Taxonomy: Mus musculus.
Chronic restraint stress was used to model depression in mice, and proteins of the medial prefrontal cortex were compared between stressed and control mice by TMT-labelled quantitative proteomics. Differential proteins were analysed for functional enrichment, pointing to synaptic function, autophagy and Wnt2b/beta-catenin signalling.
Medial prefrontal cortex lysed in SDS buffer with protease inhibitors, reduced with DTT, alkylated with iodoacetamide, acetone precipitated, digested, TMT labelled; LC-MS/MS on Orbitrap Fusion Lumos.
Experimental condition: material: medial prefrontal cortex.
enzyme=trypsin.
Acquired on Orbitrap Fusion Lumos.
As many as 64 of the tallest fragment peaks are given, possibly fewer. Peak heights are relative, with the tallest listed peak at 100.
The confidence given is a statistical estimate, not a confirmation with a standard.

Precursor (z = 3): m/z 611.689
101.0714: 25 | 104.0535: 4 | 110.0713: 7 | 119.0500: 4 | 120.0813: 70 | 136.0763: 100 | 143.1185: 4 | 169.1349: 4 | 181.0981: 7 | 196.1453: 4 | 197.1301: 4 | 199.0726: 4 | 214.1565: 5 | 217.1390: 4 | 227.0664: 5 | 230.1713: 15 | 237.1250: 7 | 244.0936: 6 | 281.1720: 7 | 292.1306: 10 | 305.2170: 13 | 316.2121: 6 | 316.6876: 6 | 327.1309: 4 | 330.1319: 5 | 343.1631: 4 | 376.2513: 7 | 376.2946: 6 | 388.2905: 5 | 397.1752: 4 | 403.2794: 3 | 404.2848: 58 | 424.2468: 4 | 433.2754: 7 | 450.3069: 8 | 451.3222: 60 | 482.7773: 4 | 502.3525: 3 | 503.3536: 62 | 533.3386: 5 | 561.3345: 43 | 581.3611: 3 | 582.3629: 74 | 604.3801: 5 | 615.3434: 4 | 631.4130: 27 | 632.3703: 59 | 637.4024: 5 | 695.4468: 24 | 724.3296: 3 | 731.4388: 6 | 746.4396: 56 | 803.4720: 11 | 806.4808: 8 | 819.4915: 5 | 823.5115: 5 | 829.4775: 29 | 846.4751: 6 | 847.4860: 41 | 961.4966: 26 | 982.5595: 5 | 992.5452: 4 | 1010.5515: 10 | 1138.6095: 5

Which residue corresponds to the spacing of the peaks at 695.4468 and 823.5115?
Subtraction gives 128.0647, which matches the residue mass of glutamine (Q) (128.0586).

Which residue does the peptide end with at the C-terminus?
Lysine, symbol K.

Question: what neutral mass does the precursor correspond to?
1832.045 Da, calculated as (m/z − 1.00728) × 3.

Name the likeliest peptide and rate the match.
[TMTpro]-VVQDTYQIMK[TMTpro] [0.99]

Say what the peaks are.
101.0714 imm. Q | 104.0535 imm. M | 136.0763 imm. Y | 244.0936 internal-QD | 292.1306 internal-YQ | 305.2170 intact tag | 343.1631 internal-VQD | 404.2848 b1 | 451.3222 y1 | 503.3536 b2 | 582.3629 y2 | 631.4130 b3 | 695.4468 y3 | 746.4396 b4 | 806.4808 y4-17 | 819.4915 a5 | 823.5115 y4 | 829.4775 b5-18 | 847.4860 b5 | 982.5595 a6 | 992.5452 b6-18 | 1010.5515 b6 | 1138.6095 b7

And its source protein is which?
Hepatocyte growth factor-regulated tyrosine kinase substrate (Hgs, Q99LI8), residues 127 to 136.

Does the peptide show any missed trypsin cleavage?
Missed cleavages: none.

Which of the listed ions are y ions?
y1, y2, y3 and y4.